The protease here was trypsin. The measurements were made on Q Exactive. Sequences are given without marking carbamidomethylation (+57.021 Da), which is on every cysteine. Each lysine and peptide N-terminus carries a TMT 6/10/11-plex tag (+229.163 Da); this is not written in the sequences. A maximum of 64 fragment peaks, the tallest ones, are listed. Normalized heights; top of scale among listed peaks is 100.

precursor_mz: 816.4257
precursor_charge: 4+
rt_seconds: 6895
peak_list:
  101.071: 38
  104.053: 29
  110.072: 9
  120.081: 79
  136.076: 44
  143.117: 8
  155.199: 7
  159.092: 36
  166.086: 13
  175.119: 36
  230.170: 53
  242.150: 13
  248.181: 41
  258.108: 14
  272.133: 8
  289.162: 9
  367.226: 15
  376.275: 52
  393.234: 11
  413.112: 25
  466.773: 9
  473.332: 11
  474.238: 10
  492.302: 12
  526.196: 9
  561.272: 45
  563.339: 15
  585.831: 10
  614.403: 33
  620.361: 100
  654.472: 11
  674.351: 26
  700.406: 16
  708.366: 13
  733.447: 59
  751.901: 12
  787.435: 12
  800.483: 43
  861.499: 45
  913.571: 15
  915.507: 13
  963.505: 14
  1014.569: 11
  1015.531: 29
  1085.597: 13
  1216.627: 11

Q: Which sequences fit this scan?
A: YVAGIQAQGGTNINDAMLMAVQLLSNANR
Estimated confidence: secure

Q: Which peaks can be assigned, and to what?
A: 175.12 (y1+), 289.16 (y2+), 474.24 (y4+), 561.27 (y5+), 674.35 (y6+), 787.44 (y7+), 915.51 (y8+), 1014.57 (y9+), 1085.60 (y10+), 1216.63 (y11+), 393.23 (b1+), 492.30 (b2+), 563.34 (b3+), 620.36 (b4+), 733.45 (b5+), 861.50 (b6+), 272.13 (y2-NH3+), 242.15 (internal-IQ), 101.07 (Imm-Q), 104.05 (Imm-M), 136.08 (Imm-Y), 230.17 (whole tag)

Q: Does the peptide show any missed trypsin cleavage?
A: Missed sites: 0.

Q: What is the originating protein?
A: Inter-alpha-trypsin inhibitor heavy chain 4 (ITIH4, A0ABI7XZM6), residues 394 to 422.